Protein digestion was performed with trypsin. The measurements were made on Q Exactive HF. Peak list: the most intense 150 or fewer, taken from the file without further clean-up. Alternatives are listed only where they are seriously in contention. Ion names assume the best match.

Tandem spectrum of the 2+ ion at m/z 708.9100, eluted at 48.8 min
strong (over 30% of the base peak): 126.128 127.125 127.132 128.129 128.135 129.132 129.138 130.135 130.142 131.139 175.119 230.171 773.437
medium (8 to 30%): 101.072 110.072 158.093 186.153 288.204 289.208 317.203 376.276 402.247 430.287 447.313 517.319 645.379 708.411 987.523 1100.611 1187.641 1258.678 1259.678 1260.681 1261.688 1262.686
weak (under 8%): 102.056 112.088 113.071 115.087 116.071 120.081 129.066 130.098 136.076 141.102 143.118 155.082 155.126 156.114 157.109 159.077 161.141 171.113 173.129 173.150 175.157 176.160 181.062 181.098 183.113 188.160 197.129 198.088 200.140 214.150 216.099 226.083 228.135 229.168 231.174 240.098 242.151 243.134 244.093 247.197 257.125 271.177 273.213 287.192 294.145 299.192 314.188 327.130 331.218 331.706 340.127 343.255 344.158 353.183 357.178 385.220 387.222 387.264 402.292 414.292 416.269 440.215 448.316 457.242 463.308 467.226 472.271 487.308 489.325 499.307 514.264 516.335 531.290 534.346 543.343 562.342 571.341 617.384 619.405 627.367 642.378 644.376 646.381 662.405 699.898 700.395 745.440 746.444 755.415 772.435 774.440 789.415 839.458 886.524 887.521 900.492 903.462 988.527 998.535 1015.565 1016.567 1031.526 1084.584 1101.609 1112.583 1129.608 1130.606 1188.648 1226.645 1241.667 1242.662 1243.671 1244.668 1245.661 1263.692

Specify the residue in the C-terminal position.
R (arginine).

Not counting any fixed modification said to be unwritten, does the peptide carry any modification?
Yes, it is modified: a TMT 6/10/11-plex tag on the N-terminus.

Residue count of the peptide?
Peptide length = 10 residues.

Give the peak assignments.
101.072 [imm(Q)], 102.056 [imm(E)], 112.088 [imm(R-NH3)], 126.128 [reporter ion], 127.125 [reporter ion], 127.132 [reporter ion], 128.129 [reporter ion], 128.135 [reporter ion], 129.132 [reporter ion], 129.138 [reporter ion], 130.135 [reporter ion], 130.142 [reporter ion], 131.139 [reporter ion], 157.109 [y1-H2O+], 158.093 [y1-NH3+], 175.119 [y1+], 230.171 [whole tag], 231.174 [whole tag iso1], 271.177 [y2-NH3+], 288.204 [y2+], 289.208 [a1+], 317.203 [b1+], 344.158 [internal-SQQ], 357.178 [internal-IEN], 385.220 [y3-NH3+], 402.247 [y3+], 402.292 [a2+], 430.287 [b2+], 457.242 [internal-LSQQ], 489.325 [a3+], 499.307 [b3-H2O+], 514.264 [y4-NH3+], 517.319 [b3+], 531.290 [y4+], 617.384 [a4+], 627.367 [b4-H2O+], 644.376 [y5+], 645.379 [b4+], 646.381 [b4+ iso1], 699.898 [prec-H2O++], 700.395 [prec-NH3++], 745.440 [a5+], 746.444 [a5+ iso1], 772.435 [y6+], 773.437 [b5+], 774.440 [b5+ iso1], 886.524 [b6+], 887.521 [b6+ iso1], 900.492 [y7+], 987.523 [y8+], 988.527 [y8+ iso1], 998.535 [b7-NH3+], 1015.565 [b7+], 1016.567 [b7+ iso1], 1100.611 [y9+], 1101.609 [a8+], 1112.583 [b8-NH3+], 1129.608 [b8+], 1130.606 [b8+ iso1]

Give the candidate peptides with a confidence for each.
[TMT6plex]-SLSQQIENIR, almost certain